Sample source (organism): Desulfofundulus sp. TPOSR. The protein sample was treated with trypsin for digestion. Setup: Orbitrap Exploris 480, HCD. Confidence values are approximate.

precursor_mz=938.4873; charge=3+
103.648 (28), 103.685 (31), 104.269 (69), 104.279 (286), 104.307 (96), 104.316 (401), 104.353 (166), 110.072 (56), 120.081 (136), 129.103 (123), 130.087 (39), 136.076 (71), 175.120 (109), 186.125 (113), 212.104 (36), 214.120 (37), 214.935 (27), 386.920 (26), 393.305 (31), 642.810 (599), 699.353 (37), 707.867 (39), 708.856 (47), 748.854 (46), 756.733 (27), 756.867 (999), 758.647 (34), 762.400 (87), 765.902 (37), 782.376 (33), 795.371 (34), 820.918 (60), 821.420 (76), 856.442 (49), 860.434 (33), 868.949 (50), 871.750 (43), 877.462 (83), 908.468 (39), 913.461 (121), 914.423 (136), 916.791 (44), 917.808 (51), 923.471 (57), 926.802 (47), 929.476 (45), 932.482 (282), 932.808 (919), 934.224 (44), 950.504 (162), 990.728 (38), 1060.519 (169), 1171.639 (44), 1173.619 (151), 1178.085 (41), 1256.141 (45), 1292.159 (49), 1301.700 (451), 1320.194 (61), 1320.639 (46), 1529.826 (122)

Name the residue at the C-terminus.
Residue: arginine (R).

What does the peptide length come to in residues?
23 residues long.

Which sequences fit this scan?
NVWENRDRVDLDKIFGTGTFFQR, 90%

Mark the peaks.
120.08: F immonium; 175.12: y1+; 186.13: a2+; 214.12: b2+; 642.81: b10++; 699.35: b11++; 708.86: y12++; 756.87: b12++; 782.38: b6-NH3+; 820.92: b13++; 821.42: b13++ iso1; 856.44: y7+; 868.95: b14-NH3++; 877.46: b14++; 913.46: y8+; 914.42: b7+; 932.48: prec-H2O+++; 932.81: prec-NH3+++; 950.50: y16++; 1060.52: y9+; 1173.62: y10+; 1256.14: b21++; 1292.16: y21-NH3++; 1301.70: y11+; 1529.83: y13+

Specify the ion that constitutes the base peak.
m/z 756.867 corresponds to b12++, i.e. the first 12 residues (NVWENRDRVDLD), charge 2+.

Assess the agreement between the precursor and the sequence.
Calc. m/z 938.4754, error +12.6 ppm.